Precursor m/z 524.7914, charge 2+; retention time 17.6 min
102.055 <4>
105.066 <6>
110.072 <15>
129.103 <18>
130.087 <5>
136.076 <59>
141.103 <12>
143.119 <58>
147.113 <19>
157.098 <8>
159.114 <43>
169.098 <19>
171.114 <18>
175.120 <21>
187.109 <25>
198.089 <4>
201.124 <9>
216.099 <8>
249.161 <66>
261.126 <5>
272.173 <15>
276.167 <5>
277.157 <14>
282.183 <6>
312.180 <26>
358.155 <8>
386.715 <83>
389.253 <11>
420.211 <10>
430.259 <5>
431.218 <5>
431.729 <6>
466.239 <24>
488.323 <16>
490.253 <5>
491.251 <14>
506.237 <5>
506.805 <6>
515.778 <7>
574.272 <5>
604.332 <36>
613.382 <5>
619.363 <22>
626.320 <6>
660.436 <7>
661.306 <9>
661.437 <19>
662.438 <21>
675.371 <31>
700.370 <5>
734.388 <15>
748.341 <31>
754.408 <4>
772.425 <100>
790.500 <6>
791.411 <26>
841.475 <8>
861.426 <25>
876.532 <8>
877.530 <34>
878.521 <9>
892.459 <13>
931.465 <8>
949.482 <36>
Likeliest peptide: YLPALASGEK (almost certain)
Modifications: none; Molecular formula: C48H77N11O15; Theoretical neutral mass: 1047.5601 Da; Precursor error: +7.8 ppm; Backbone bonds with an ion: 6 of 9; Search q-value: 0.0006; Protein's organism: Acididesulfobacillus acetoxydans; Neutral mass: 1047.568 Da
Peak annotations: 102.055 [E immonium] | 129.103 [y1-H2O] | 130.087 [y1-NH3] | 136.076 [Y immonium] | 147.113 [y1] | 198.089 [internal-ASG-H2O] | 216.099 [internal-ASG] | 249.161 [a2] | 277.157 [b2] | 282.183 [internal-LPA] | 386.715 [y8(2+)] | 420.211 [y4] | 491.251 [y5] | 604.332 [y6] | 675.371 [y7] | 754.408 [y8-H2O] | 772.425 [y8]

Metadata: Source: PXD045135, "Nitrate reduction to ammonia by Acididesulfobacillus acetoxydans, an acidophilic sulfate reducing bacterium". The specimen is from Acididesulfobacillus acetoxydans. Recorded for this sample: strain: DSM 29876; material: cells; medium: anoxic basal medium with glycerol and yeast extract; time: mid-exponential phase; treatment: nitrate as electron acceptor (20 mM nitrate). The proteins were cleaved with trypsin. How were the spectra acquired? On Orbitrap Exploris 480, using HCD.